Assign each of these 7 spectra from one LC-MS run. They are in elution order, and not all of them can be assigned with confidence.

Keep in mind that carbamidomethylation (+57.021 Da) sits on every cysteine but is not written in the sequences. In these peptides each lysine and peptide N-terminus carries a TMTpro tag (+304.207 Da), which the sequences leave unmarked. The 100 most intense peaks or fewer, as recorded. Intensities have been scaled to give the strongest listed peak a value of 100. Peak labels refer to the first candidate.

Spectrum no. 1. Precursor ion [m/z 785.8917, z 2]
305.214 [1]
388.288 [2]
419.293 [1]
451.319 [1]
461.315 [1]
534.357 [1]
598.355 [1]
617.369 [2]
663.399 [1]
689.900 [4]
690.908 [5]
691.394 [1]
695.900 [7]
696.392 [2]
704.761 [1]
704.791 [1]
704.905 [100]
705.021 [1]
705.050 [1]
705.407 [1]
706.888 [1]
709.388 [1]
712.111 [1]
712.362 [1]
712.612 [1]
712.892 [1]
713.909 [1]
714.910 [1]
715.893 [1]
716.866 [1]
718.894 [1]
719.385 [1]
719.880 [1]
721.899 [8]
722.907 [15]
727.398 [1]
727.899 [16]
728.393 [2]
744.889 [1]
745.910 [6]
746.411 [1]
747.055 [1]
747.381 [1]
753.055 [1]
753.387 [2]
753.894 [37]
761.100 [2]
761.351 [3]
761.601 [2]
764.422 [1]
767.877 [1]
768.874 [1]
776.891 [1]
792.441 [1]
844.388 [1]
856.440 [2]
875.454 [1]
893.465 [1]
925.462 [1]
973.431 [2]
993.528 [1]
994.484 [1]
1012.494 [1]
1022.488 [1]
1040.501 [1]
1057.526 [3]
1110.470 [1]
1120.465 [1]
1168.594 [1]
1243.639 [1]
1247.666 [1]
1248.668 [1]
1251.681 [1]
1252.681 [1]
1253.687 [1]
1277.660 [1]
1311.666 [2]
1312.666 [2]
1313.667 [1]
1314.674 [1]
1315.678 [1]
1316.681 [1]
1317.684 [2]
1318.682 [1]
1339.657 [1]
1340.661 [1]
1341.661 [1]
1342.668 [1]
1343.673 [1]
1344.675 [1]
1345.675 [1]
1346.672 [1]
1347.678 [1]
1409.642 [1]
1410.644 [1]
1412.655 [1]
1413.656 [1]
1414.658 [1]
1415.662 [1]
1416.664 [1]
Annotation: 451.319 -> y1; 598.355 -> y2; 727.398 -> y3; 856.440 -> y4; 1110.470 -> y6; 461.315 -> b1; 844.388 -> b4; 973.431 -> b5; 1120.465 -> b6; 534.357 -> y2-CH4SO; 663.399 -> y3-CH4SO; 709.388 -> y3-H2O; 792.441 -> y4-CH4SO; 925.462 -> y5-H2O; 1012.494 -> y6-H3PO4; 617.369 -> b3-H3PO4; 875.454 -> b5-H3PO4; 1022.488 -> b6-H3PO4; 753.894 -> prec-CH4SO++; 776.891 -> prec-H2O++; 305.214 -> tag ion
Leading candidate: RS[Phospho]SEEM[Oxidation]K
Estimated confidence: 50%
Could also be: RSS[Phospho]EEM[Oxidation]K (40%)

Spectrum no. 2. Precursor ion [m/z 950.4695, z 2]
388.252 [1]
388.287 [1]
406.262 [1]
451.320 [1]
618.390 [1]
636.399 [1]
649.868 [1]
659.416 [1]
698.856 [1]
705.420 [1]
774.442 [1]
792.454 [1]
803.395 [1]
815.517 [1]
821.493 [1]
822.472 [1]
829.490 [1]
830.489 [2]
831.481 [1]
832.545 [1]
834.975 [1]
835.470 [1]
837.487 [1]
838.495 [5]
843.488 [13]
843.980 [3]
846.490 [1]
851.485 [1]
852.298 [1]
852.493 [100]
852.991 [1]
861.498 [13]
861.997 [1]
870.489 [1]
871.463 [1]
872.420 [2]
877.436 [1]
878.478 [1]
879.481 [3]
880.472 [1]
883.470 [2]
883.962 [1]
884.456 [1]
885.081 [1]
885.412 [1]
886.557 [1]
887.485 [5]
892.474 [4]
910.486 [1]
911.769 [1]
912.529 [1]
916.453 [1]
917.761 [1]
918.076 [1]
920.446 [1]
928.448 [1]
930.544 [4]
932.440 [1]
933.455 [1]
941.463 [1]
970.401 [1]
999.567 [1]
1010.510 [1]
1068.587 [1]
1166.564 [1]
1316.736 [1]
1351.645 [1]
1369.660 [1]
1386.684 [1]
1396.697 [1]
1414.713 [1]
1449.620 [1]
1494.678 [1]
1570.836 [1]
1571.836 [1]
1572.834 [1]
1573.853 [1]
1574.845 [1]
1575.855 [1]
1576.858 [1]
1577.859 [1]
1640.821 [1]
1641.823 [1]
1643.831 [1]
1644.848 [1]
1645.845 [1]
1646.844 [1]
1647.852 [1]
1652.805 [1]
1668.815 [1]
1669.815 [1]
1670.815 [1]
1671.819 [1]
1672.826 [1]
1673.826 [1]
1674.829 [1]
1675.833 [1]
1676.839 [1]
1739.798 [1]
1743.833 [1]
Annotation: 451.320 -> y1; 636.399 -> y4; 803.395 -> y5; 970.401 -> y6; 1494.678 -> y10; 406.262 -> b1; 659.416 -> b3; 815.517 -> b4; 930.544 -> b5; 1449.620 -> b10; 618.390 -> y4-H2O; 705.420 -> y5-H3PO4; 872.420 -> y6-H3PO4; 1396.697 -> y10-H3PO4; 698.856 -> y10-H3PO4++; 912.529 -> b5-H2O; 999.567 -> b6-H3PO4; 1166.564 -> b7-H3PO4; 1351.645 -> b10-H3PO4; 941.463 -> prec-H2O++
Leading candidate: TPRRDS[Phospho]S[Phospho]GGAK
Estimated confidence: 85%

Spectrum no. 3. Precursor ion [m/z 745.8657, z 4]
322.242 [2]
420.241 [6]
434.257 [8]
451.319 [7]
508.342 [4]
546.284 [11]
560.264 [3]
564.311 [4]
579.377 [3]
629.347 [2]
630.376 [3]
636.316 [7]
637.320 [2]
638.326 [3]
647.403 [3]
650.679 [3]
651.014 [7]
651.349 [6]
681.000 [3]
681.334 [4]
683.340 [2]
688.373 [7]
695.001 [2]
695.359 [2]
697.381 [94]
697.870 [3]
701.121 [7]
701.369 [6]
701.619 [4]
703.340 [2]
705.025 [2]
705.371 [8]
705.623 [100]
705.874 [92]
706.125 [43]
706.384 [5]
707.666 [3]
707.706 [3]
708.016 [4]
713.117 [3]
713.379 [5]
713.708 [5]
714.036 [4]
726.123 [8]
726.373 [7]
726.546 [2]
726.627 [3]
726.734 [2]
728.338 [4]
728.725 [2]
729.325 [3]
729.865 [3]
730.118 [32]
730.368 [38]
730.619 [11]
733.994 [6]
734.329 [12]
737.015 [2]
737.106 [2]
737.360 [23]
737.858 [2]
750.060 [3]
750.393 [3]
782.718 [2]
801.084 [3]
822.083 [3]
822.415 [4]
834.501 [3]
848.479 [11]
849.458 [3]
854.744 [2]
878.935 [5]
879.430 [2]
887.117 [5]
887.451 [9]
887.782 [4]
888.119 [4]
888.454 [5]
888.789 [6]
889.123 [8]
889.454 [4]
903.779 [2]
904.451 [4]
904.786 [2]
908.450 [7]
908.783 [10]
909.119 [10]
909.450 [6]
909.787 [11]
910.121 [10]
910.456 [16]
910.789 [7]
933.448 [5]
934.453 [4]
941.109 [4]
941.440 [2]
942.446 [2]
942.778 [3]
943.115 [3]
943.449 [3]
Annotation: 451.319 -> y1; 564.311 -> y8++; 683.340 -> y17+++; 420.241 -> b1; 636.316 -> b3; 933.448 -> b6; 737.015 -> b19+++; 729.865 -> prec-CH4SO++++; 637.320 -> b3 iso1; 934.453 -> b6 iso1
Leading candidate: DSEPAEAGGIQRGNS[Phospho]RAGASSM[Oxidation]K
Estimated confidence: 85%

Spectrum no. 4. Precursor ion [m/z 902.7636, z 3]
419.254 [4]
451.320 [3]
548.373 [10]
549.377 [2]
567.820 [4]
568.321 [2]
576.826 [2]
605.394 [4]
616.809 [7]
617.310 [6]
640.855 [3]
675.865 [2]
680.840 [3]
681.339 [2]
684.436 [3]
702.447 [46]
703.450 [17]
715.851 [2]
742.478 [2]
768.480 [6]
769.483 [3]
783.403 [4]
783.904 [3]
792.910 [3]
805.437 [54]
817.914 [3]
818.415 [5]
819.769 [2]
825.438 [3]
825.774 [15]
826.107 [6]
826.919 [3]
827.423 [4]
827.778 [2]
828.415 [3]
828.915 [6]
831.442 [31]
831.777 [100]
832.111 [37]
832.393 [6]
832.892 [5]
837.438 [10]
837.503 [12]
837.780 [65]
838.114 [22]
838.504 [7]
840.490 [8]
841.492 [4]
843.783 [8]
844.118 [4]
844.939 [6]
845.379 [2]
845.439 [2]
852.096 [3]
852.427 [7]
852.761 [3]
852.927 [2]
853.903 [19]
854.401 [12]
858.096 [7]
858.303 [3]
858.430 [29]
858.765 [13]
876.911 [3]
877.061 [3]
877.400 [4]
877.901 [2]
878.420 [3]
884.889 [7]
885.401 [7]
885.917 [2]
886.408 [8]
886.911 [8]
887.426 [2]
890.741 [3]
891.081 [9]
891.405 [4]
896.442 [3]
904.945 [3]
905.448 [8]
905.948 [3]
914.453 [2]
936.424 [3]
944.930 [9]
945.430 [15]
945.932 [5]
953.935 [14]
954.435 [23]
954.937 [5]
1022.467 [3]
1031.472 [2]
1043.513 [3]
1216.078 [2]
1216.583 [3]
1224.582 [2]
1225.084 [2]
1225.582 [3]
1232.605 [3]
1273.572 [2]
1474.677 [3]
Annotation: 451.320 -> y1; 548.373 -> y2; 605.394 -> y3; 702.447 -> y4; 1043.513 -> y7; 1474.677 -> y12; 886.408 -> y15++; 768.480 -> b4; 1232.605 -> b8; 616.809 -> b8++; 680.840 -> b10++; 832.393 -> b13++; 684.436 -> y4-H2O; 852.427 -> y5-NH3; 837.503 -> b5-H3PO4; 419.254 -> b5-H3PO4++; 567.820 -> b8-H3PO4++; 783.403 -> b13-H3PO4++; 826.919 -> b14-H3PO4++; 953.935 -> b16-H3PO4++; 549.377 -> y2 iso1; 568.321 -> b8-H3PO4++ iso1; 617.310 -> b8++ iso1; 681.339 -> b10++ iso1; 703.450 -> y4 iso1; 769.483 -> b4 iso1; 783.904 -> b13-H3PO4++ iso1; 827.423 -> b14-H3PO4++ iso1; 832.892 -> b13++ iso1; 838.504 -> b5-H3PO4 iso1; 886.911 -> y15++ iso1; 954.435 -> b16-H3PO4++ iso1; 954.937 -> b16-H3PO4++ iso2
Leading candidate: VRAHS[Phospho]PAEGASSESSS[Phospho]PGPK
Estimated confidence: 95%

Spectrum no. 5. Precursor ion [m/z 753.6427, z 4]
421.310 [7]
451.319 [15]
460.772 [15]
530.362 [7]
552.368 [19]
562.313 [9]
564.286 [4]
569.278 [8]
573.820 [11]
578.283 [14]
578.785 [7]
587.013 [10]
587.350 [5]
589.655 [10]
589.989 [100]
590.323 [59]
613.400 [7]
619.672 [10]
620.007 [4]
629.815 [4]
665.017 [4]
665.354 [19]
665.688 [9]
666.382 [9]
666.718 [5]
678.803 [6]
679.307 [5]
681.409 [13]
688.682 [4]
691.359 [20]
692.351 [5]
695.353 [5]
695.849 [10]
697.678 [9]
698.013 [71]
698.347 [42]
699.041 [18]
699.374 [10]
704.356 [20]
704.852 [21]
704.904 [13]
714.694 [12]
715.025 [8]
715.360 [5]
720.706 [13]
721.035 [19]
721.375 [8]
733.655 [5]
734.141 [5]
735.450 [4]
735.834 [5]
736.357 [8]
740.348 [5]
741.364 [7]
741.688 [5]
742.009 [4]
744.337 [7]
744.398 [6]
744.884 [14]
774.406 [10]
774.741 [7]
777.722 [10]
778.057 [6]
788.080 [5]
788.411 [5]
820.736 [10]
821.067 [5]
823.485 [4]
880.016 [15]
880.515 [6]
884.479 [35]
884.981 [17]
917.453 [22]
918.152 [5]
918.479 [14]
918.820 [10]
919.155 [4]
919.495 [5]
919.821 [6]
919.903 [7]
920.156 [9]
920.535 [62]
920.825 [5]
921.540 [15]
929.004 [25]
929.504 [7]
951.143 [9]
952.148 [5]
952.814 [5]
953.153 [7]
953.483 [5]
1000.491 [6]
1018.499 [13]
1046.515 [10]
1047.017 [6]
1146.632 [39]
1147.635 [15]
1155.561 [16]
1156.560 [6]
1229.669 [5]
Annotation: 451.319 -> y1; 552.368 -> y2; 681.409 -> y3; 823.485 -> y5; 920.535 -> y6; 460.772 -> y6++; 1146.632 -> y8; 573.820 -> y8++; 929.004 -> y11++; 619.672 -> y11+++; 665.354 -> y12+++; 699.041 -> y13+++; 774.406 -> y15+++; 562.313 -> b2; 691.359 -> b3; 917.453 -> b5; 1018.499 -> b6; 1155.561 -> b7; 578.283 -> b7++; 1046.515 -> b12++; 698.013 -> b12+++; 777.722 -> b15+++; 820.736 -> b16+++; 1229.669 -> y9-H3PO4; 880.016 -> y11-H3PO4++; 1000.491 -> b6-H2O; 569.278 -> b7-H2O++; 884.479 -> b10-H3PO4++; 530.362 -> int(PK); 578.785 -> b7++ iso1; 620.007 -> y11+++ iso1; 665.688 -> y12+++ iso1; 698.347 -> b12+++ iso1; 699.374 -> y13+++ iso1; 774.741 -> y15+++ iso1; 778.057 -> b15+++ iso1; 821.067 -> b16+++ iso1; 880.515 -> y11-H3PO4++ iso1; 884.981 -> b10-H3PO4++ iso1; 921.540 -> y6 iso1; 929.504 -> y11++ iso1; 1047.017 -> b12++ iso1; 1147.635 -> y8 iso1; 1156.560 -> b7 iso1
Leading candidate: QEEPETHPKT[Phospho]PEPAAETK
Estimated confidence: 99%

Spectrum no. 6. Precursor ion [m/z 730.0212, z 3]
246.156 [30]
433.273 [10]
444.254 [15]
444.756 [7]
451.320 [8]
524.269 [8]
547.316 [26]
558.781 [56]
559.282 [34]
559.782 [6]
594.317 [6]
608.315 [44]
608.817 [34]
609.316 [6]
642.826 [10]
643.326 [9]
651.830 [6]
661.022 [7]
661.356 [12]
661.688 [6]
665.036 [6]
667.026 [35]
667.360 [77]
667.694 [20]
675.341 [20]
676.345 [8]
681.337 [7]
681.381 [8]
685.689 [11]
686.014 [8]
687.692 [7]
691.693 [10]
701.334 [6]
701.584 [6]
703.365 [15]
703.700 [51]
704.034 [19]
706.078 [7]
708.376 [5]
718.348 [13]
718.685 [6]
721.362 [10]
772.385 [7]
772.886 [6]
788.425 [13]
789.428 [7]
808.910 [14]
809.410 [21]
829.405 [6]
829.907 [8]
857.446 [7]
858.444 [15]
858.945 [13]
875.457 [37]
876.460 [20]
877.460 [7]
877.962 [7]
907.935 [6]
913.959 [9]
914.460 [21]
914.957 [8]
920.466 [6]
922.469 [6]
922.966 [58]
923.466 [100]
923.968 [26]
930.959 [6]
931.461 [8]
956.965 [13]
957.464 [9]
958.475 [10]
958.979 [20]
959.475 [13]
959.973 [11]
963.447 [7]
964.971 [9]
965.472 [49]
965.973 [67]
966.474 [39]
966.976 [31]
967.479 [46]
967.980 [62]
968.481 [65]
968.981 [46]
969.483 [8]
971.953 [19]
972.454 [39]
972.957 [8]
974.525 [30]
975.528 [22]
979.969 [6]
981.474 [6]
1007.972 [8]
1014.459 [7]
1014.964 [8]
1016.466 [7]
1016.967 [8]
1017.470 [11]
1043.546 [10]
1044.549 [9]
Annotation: 246.156 -> y2; 675.341 -> y6; 788.425 -> y7; 875.457 -> y8; 974.525 -> y9; 433.273 -> b1; 547.316 -> b2; 444.254 -> b5++; 524.269 -> b6++; 971.953 -> b14++; 857.446 -> y8-H2O; 1043.546 -> y10-H3PO4; 772.385 -> y14-H3PO4++; 829.405 -> y15-H3PO4++; 558.781 -> b7-H3PO4++; 608.315 -> b8-H3PO4++; 651.830 -> b9-H3PO4++; 708.376 -> b10-H3PO4++; 808.910 -> b12-H3PO4++; 922.966 -> b14-H3PO4++; 963.447 -> b14-NH3++; 958.475 -> b15-H3PO4++; 444.756 -> b5++ iso1; 559.282 -> b7-H3PO4++ iso1; 559.782 -> b7-H3PO4++ iso2; 608.817 -> b8-H3PO4++ iso1; 609.316 -> b8-H3PO4++ iso2; 676.345 -> y6 iso1; 772.886 -> y14-H3PO4++ iso1; 789.428 -> y7 iso1; 809.410 -> b12-H3PO4++ iso1; 829.907 -> y15-H3PO4++ iso1; 876.460 -> y8 iso1; 877.460 -> y8 iso2; 923.466 -> b14-H3PO4++ iso1; 923.968 -> b14-H3PO4++ iso2; 958.979 -> b15-H3PO4++ iso1; 959.475 -> b15-H3PO4++ iso2; 959.973 -> b15-H3PO4++ iso3; 972.454 -> b14++ iso1; 972.957 -> b14++ iso2; 975.528 -> y9 iso1; 1044.549 -> y10-H3PO4 iso1
Leading candidate: QNPSRCS[Phospho]VSLSNVEAR
Estimated confidence: 98%

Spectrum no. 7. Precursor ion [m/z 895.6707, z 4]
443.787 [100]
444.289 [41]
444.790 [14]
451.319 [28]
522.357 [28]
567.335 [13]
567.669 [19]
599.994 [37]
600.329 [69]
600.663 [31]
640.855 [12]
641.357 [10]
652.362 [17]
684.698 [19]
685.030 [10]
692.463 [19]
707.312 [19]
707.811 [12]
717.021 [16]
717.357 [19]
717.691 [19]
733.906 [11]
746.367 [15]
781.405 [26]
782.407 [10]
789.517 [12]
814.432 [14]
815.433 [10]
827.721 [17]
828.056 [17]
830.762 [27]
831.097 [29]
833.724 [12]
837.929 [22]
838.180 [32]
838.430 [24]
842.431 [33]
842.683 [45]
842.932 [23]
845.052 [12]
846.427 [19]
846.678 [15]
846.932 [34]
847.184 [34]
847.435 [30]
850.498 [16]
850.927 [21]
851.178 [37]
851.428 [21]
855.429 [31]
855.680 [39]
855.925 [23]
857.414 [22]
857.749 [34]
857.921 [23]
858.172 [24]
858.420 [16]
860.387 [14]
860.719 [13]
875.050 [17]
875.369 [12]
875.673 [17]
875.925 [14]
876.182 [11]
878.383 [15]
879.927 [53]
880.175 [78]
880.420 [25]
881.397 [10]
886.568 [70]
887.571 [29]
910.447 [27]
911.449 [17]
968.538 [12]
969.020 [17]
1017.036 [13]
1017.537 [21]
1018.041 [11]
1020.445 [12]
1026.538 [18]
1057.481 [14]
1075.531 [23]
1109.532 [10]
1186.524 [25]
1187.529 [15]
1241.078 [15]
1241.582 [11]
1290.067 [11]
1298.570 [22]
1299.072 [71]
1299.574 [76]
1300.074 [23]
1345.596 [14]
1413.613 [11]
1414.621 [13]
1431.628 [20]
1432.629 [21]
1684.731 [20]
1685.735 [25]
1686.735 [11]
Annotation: 451.319 -> y1; 522.357 -> y2; 692.463 -> y4; 789.517 -> y5; 886.568 -> y6; 443.787 -> y6++; 640.855 -> y9++; 733.906 -> y11++; 599.994 -> y14+++; 717.021 -> y17+++; 652.362 -> b3; 781.405 -> b4; 910.447 -> b5; 1057.481 -> b6; 1186.524 -> b7; 1431.628 -> b10; 850.498 -> y14-H3PO4++; 1109.532 -> y18-H2O++; 1413.613 -> b10-H2O; 1684.731 -> b13-H3PO4; 1298.570 -> b21-H3PO4++; 444.289 -> y6++ iso1; 444.790 -> y6++ iso2; 600.329 -> y14+++ iso1; 600.663 -> y14+++ iso2; 641.357 -> y9++ iso1; 717.357 -> y17+++ iso1; 717.691 -> y17+++ iso2; 782.407 -> b4 iso1; 887.571 -> y6 iso1; 911.449 -> b5 iso1; 1187.529 -> b7 iso1; 1414.621 -> b10-H2O iso1; 1432.629 -> b10 iso1; 1685.735 -> b13-H3PO4 iso1; 1686.735 -> b13-H3PO4 iso2
Leading candidate: EAFEEM[Oxidation]EGTSPSS[Phospho]PPHSVARS[Phospho]PPGLAK
Estimated confidence: 70%
Could also be: EAFEEM[Oxidation]EGTSPS[Phospho]SPPHSVARS[Phospho]PPGLAK (15%); EAFEEM[Oxidation]EGTSPSS[Phospho]PPHS[Phospho]VARSPPGLAK (5%)

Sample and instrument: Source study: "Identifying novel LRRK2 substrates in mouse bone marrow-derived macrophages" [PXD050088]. The biological source of the sample is Mus musculus. Experimental condition: material: bone marrow-derived macrophages. The proteins had been digested by trypsin. Fragmentation: CID; instrument: Orbitrap Eclipse.